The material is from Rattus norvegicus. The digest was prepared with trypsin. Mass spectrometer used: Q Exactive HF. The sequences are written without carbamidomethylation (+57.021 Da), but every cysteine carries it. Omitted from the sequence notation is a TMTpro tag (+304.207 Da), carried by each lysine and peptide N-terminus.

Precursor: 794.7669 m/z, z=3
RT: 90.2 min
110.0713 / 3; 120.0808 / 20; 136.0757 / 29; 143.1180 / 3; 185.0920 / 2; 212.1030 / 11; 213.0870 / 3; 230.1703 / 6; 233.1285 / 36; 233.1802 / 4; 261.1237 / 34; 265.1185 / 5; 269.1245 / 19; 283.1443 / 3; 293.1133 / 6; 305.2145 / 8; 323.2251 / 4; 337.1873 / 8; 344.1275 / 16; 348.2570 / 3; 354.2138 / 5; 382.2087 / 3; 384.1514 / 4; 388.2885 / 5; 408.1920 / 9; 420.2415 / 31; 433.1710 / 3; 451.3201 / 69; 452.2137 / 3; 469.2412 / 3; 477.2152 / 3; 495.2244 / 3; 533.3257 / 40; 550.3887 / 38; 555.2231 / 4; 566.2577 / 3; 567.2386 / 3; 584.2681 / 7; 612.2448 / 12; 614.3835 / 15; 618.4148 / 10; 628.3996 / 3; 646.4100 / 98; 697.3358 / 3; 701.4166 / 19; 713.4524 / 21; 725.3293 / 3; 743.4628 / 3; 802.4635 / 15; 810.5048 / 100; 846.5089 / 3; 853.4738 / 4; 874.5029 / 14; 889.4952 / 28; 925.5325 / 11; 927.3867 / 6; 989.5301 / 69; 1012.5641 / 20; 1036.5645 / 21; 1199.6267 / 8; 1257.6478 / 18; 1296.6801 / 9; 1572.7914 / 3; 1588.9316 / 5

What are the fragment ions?
451.3201  y1
550.3887  y2
713.4524  y3
810.5048  y4
925.5325  y5
1012.5641  y6
420.2415  b1
533.3257  b2
646.4100  b3
743.4628  b4
874.5029  b5
989.5301  b6
1257.6478  b9
1572.7914  b12
628.3996  b3-18
618.4148  a3
846.5089  a5
185.0920  internal-DP-28
212.1030  internal-PN
213.0870  internal-DP
233.1285  internal-PY-28
261.1237  internal-PY
269.1245  internal-PNG
344.1275  internal-PMD
382.2087  internal-PNGL
384.1514  internal-DPNG
469.2412  internal-PNGLS
555.2231  internal-PMDPN
584.2681  internal-PNGLSD
612.2448  internal-PMDPNG
136.0757  Y immonium
305.2145  intact tag

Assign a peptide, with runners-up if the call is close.
N[Deamidated]LIPMDPNGLSDPYVK
Confidence in the match: confident, 99%
Runners-up: nothing close

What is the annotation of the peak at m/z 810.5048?
m/z 810.5048: y4, the last 4 residues (PYVK), charge 1+.

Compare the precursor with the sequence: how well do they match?
Theoretical m/z 794.7672; mass error -0.4 ppm.

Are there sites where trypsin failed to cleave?
Missed cleavages: none.